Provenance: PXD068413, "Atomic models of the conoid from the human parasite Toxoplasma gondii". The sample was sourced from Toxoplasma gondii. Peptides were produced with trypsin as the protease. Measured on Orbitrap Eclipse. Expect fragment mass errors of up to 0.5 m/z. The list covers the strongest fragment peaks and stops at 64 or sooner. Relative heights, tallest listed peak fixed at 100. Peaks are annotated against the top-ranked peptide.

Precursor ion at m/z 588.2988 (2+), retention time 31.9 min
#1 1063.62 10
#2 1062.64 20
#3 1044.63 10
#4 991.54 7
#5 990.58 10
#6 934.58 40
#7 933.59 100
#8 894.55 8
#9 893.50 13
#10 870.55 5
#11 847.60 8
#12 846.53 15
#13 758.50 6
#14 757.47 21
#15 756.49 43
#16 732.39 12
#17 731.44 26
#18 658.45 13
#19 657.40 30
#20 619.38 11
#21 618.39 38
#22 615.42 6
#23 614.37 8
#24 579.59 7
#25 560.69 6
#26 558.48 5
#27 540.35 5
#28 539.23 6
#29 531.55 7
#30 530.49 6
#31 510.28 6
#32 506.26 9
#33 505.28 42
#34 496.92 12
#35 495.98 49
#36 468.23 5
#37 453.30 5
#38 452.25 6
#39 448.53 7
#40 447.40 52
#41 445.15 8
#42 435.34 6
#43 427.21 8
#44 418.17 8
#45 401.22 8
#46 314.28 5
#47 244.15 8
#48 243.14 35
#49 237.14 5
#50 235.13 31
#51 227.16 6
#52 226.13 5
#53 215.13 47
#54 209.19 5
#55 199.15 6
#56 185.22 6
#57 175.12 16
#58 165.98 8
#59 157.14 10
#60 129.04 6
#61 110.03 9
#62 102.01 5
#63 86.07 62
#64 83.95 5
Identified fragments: 175.12 (y1 +R); 418.17 (y3 +NE); 505.28 (y4 +S); 618.39 (y5 +I); 731.44 (y6 +L); 846.53 (y7 +D); 933.59 (y8 +S); 1062.64 (y9 +E); 243.14 (b2 +IE); 445.15 (b4 +SD); 157.14 (y1-H2O); 401.22 (y3-NH3); 1044.63 (y9-H2O); 226.13 (b2-NH3); 427.21 (b4-H2O); 215.13 (a2); 506.26 (y4 isotope); 619.38 (y5 isotope); 732.39 (y6 isotope); 847.60 (y7 isotope); 934.58 (y8 isotope); 1063.62 (y9 isotope)
Best hit: IESDLISNER [0.99]
Modifications: none; Chemical formula: C48H82N14O20; Monoisotopic mass: 1174.5830 Da; Precursor error: +0.1 ppm; Share of listed intensity explained: 48%; Precursor neutral mass: 1174.583 Da